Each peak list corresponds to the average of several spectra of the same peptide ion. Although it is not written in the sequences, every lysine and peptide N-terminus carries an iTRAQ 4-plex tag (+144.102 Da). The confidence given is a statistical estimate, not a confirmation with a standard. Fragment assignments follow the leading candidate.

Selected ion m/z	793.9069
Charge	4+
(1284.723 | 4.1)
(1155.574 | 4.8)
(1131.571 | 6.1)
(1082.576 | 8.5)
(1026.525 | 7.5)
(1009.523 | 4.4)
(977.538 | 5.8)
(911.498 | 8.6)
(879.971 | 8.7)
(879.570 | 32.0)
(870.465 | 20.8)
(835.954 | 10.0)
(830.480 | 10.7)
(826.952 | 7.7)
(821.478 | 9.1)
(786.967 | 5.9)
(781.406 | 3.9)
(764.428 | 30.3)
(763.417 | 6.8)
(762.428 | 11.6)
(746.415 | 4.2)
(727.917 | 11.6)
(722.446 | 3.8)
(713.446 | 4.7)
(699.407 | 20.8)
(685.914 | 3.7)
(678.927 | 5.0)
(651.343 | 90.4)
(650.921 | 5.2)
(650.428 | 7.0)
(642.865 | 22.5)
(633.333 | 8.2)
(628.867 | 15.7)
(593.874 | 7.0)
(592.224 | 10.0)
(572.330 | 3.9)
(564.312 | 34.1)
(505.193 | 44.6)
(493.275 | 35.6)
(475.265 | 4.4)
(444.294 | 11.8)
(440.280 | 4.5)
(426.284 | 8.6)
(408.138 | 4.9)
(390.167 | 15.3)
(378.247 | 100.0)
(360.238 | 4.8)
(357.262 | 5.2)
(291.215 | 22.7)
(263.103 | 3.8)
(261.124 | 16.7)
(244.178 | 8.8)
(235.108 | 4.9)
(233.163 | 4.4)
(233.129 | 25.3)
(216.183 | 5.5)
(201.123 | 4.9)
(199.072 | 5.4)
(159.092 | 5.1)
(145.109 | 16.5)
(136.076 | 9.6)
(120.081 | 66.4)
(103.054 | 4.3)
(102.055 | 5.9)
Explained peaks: 291.215 y1 +K; 378.247 y2 +S; 493.275 y3 +D; 564.312 y4 +A; 651.343 y5 +S; 764.428 y6 +L; 911.498 y7 +F; 1026.525 y8 +D; 1155.574 y9 +E; 244.178 b1 +V; 357.262 b2 +L; 444.294 b3 +S; 977.538 b7; 1284.723 b10 +PPL; 642.865 b10^2; 699.407 b11^2 +L; 727.917 b12^2 +G; 835.954 b14^2 +SE; 1009.523 b17^2 +SPY; 1131.571 b19^2 +ED; 360.238 y2-H2O; 475.265 y3-H2O; 633.333 y5-H2O; 746.415 y6-H2O; 426.284 b3-H2O; 440.280 b7-H3PO4^2; 593.874 b10-H3PO4^2; 678.927 b12-H3PO4^2; 722.446 b13-H3PO4^2; 762.428 b13-H2O^2; 786.967 b14-H3PO4^2; 826.952 b14-H2O^2; 830.480 b15-H3PO4^2; 870.465 b15-H2O^2; 1082.576 b19-H3PO4^2; 216.183 a1; 201.123 int(LS); 233.129 int(PY-CO); 235.108 int(DF-CO); 261.124 int(PY); 263.103 int(DF); 390.167 int(PYE); 408.138 int(YED); 505.193 int(PYED); 102.055 immonium E; 120.081 immonium F; 136.076 immonium Y; 145.109 whole tag
Sequence: VLSPLRS(+79.97)PPLLGSESPYEDFLSADSK
Assignment confidence: more likely than not
Lower-ranked matches: VLS(+79.97)PLRSPPLLGSESPYEDFLSADSK (less likely)
Protein's organism: Mus musculus

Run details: Sample source (organism): Mus musculus. Dissociation method: HCD.